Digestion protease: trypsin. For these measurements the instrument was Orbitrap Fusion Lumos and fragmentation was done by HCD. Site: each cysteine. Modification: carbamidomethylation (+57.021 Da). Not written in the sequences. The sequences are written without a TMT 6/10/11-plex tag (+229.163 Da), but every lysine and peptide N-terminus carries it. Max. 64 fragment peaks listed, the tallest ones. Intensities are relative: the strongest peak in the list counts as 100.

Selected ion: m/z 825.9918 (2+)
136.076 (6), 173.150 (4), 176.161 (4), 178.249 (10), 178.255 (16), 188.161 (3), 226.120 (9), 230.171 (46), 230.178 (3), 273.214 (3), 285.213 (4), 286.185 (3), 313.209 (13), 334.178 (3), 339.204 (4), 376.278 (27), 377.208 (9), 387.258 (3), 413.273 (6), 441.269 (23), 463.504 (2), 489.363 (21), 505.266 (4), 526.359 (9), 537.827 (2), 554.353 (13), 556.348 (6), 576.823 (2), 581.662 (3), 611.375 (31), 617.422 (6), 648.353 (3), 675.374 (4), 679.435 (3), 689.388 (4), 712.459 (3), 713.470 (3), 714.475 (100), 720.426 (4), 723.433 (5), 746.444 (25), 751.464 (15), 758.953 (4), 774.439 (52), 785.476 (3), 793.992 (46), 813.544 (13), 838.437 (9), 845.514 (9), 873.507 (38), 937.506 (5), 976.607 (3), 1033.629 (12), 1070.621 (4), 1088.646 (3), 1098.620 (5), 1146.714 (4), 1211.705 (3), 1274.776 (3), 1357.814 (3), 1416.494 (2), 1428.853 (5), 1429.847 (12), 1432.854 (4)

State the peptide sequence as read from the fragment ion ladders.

The precursor m/z of 825.9918 at charge 2+ translates to a neutral mass of 1649.969 Da.

y series, C-terminal end first, starting from the mass of water plus a proton (19.018):
y1 376.278: +357.260 = K(+229.16)
y2 489.363: +113.085 = L/I
y3 617.422: +128.059 = Q
y4 714.475: +97.053 = P
y5 813.544: +99.069 = V
y6 976.607: +163.063 = Y
y7 1033.629: +57.022 = G
y8 1146.714: +113.085 = L/I
y9 1274.776: +128.062 = Q
Spacing between the final y ion and MH+: 376.20 = M(+15.99) with the terminal +229.16

b series from the N-terminal end, starting value H+ (1.007):
b1 377.208: +376.201 = M(+15.99) with the terminal +229.16
b2 505.266: +128.058 = Q
b4 675.374: +170.108 = a gap that may be A + V, or G + L/I (this step gives no order)
b5 838.437: +163.063 = Y
b6 937.506: +99.069 = V

The peptide assignment is M(+15.99)QLGYVPQLK, for which the calculated mass is 1649.958 Da. Caveat: nothing in these steps tells L from I.

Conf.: near certain, 99%
Interpreted peaks: 376.278 -> y1 | 489.363 -> y2 | 617.422 -> y3 | 714.475 -> y4 | 813.544 -> y5 | 976.607 -> y6 | 1033.629 -> y7 | 1146.714 -> y8 | 1274.776 -> y9 | 377.208 -> b1 | 505.266 -> b2 | 675.374 -> b4 | 838.437 -> b5 | 937.506 -> b6 | 441.269 -> b2-CH4SO | 554.353 -> b3-CH4SO | 611.375 -> b4-CH4SO | 774.439 -> b5-CH4SO | 873.507 -> b6-CH4SO | 1098.620 -> b8-CH4SO | 1211.705 -> b9-CH4SO | 793.992 -> parent-CH4SO++ | 334.178 -> int. LGY | 339.204 -> int. PQL | 136.076 -> Imm-Y | 230.171 -> whole tag